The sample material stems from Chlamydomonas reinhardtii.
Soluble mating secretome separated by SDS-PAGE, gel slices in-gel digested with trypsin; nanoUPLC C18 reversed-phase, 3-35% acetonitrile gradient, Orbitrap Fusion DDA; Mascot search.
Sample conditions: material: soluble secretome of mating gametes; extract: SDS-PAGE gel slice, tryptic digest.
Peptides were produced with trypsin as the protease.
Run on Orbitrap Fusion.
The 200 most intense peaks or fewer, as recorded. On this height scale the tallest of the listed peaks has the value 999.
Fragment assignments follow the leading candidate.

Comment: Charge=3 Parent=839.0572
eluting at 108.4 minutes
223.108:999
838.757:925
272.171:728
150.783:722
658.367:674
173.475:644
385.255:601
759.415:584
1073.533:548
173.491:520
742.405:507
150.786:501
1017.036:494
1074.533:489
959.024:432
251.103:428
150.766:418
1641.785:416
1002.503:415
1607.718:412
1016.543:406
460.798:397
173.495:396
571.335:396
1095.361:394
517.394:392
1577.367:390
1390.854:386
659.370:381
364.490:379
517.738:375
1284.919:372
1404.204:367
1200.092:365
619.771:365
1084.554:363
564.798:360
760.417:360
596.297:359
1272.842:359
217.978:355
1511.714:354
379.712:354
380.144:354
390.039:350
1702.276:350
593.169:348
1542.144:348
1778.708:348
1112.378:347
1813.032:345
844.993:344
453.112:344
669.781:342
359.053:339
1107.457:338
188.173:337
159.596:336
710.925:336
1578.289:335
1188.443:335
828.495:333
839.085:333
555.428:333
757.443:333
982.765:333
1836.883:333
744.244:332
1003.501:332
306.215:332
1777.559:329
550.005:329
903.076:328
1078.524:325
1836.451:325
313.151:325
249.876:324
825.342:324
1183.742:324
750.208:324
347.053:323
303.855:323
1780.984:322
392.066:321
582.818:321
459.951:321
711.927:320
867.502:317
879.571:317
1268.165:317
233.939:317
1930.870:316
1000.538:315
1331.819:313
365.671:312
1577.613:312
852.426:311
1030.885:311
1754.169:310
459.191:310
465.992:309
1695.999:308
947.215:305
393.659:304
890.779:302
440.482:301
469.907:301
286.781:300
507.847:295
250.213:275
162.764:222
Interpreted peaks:
m/z 272.171: y2 +PR
m/z 385.255: y3 +L
m/z 571.335: y4 +W
m/z 658.367: y5 +S
m/z 759.415: y6 +T
m/z 1002.503: y8 +DQ
m/z 1073.533: y9 +A
m/z 251.103: b2 +SY
m/z 380.144: b3 +E
m/z 223.108: a2
m/z 659.370: y5 iso1
m/z 760.417: y6 iso1
m/z 1003.501: y8 iso1
m/z 1074.533: y9 iso1
Peptide matches:
1. SYEYEVQWANTAADQTSWLPR 0.90
Mods: none | Molecular formula: C113H159N29O37 | Calculated monoisotopic mass: 2514.1452 Da | Mass error: +1.8 ppm | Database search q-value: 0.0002 | Protein match: Elongation factor 3 (CHLRE_04g222700v5, A8ISZ1) | Species: Chlamydomonas reinhardtii